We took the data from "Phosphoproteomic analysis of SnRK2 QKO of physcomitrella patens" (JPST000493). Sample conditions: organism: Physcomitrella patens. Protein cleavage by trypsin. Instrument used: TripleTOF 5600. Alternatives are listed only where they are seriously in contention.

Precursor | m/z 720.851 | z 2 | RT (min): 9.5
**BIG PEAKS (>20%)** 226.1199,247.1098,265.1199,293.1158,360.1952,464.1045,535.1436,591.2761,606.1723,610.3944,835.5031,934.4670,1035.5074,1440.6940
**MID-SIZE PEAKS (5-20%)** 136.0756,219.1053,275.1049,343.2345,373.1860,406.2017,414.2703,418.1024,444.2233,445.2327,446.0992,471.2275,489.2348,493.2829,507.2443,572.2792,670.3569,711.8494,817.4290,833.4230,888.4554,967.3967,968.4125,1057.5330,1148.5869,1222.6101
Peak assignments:
Imm-Y: 136.0756
a2: 265.1199
b2-H2O: 275.1049
b2: 293.1158
y6^2: 360.1952
int PQF: 373.1860
b3: 406.2017
int PQFA: 444.2233
b4-H2O: 489.2348
b4: 507.2443
y5: 591.2761
parent-H2O^2: 711.8494
y7: 833.4230
y8: 934.4670
y9: 1035.5074
b9-H2O: 1057.5330
y10: 1148.5869
b10: 1222.6101
parent: 1440.6940
Candidate: EYLTTNKPQFAE (prob. 99%)
Molecular formula: C65H97N15O22 | Theoretical neutral mass: 1439.6933 Da | Intensity explained: 52% | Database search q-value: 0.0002 | Observed mass: 1439.687 Da | Residues whose order the peaks leave open: E1-Y2, P8-F10, A11-E12